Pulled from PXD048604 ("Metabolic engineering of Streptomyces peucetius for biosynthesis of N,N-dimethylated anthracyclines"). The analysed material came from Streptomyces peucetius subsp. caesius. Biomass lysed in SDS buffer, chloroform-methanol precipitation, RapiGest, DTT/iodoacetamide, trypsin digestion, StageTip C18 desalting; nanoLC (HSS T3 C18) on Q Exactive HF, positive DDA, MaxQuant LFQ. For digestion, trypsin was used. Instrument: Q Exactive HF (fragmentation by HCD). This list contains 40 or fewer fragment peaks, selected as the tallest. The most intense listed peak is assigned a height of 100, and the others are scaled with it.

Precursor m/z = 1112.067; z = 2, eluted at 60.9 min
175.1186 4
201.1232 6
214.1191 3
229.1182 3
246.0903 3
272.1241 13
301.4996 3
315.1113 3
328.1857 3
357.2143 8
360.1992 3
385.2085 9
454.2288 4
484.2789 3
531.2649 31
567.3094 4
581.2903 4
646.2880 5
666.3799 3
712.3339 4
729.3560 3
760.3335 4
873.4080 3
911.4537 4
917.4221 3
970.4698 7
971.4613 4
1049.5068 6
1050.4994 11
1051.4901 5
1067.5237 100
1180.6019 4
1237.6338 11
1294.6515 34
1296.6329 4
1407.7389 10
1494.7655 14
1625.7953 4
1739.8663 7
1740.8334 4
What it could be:
* GVDIVNMSIGGLPPLNDGNNAR (prob. 99%)
Mods: none
Explained intensity: 90%
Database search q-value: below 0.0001
Neutral mass: 2222.119 Da
Residues the ladder does not order: G1-D3, G18-N19, N20-A21
Fragment annotation:
175.1186 4 y1
201.1232 6 internal-SI
214.1191 3 internal-VN
229.1182 3 internal-DI
246.0903 3 internal-NM
272.1241 13 b3
301.4996 3 unknown
315.1113 3 unknown
328.1857 3 internal-VDI
357.2143 8 a4
360.1992 3 y3
385.2085 9 b4
454.2288 4 unknown
484.2789 3 b5
531.2649 31 y5
567.3094 4 unknown
581.2903 4 b6-NH3
646.2880 5 y6
666.3799 3 unknown
712.3339 4 b7-NH3
729.3560 3 b7
760.3335 4 y7
873.4080 3 y8
911.4537 4 b9-H2O
917.4221 3 unknown
970.4698 7 y9
971.4613 4 unknown
1049.5068 6 y10-H2O
1050.4994 11 y10-NH3
1051.4901 5 unknown
1067.5237 100 y10
1180.6019 4 y11
1237.6338 11 y12
1294.6515 34 y13
1296.6329 4 unknown
1407.7389 10 y14
1494.7655 14 y15
1625.7953 4 y16
1739.8663 7 y17
1740.8334 4 unknown